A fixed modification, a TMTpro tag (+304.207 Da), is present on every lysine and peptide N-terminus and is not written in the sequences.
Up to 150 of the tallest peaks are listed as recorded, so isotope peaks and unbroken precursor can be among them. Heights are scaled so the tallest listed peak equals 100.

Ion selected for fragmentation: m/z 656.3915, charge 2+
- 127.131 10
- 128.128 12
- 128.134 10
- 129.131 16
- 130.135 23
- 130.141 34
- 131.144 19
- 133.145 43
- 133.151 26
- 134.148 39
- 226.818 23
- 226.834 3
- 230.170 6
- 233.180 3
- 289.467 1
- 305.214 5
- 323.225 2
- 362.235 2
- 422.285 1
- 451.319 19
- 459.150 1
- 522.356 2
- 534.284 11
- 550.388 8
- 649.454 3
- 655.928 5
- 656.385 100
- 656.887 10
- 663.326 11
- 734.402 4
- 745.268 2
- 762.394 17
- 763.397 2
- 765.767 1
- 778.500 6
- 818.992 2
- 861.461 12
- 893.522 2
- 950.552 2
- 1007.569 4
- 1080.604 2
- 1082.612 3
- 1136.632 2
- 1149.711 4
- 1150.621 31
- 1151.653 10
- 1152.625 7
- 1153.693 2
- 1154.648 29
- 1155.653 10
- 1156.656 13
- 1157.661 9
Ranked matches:
#1 GGDEVVK (0.99)
Molecular formula: C45[13C]14H100N10[15N]4O18
Theoretical neutral mass: 1310.7691 Da
Mass error: -0.5 ppm
Intensity explained: 53%
Precursor neutral mass: 1310.768 Da
Fragment annotation: reporter ion at 127.13; reporter ion at 128.13; reporter ion at 128.13; reporter ion at 129.13; reporter ion at 130.14; reporter ion at 130.14; reporter ion at 131.14; reporter ion at 133.15; reporter ion at 133.15; reporter ion at 134.15; whole tag at 305.21; b1+ at 362.24; y1+ at 451.32; b3+ at 534.28; y2+ at 550.39; y3+ at 649.45; b4+ at 663.33; a5+ at 734.40; b5+ at 762.39; b5+ iso1 at 763.40; y4+ at 778.50; b6+ at 861.46; y5+ at 893.52; y6+ at 950.55

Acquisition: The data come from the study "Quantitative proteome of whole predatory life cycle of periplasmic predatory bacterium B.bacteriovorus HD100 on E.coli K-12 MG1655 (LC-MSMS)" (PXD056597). The sample was taken from Bdellovibrio bacteriovorus HD100. The sample: strain: HD100 and K-12 MG1655; material: cell pellet; genotype: wild type; medium: Ca/HEPES buffer. Proteins were subjected to digestion with trypsin. The measurements were made on Orbitrap Fusion Lumos.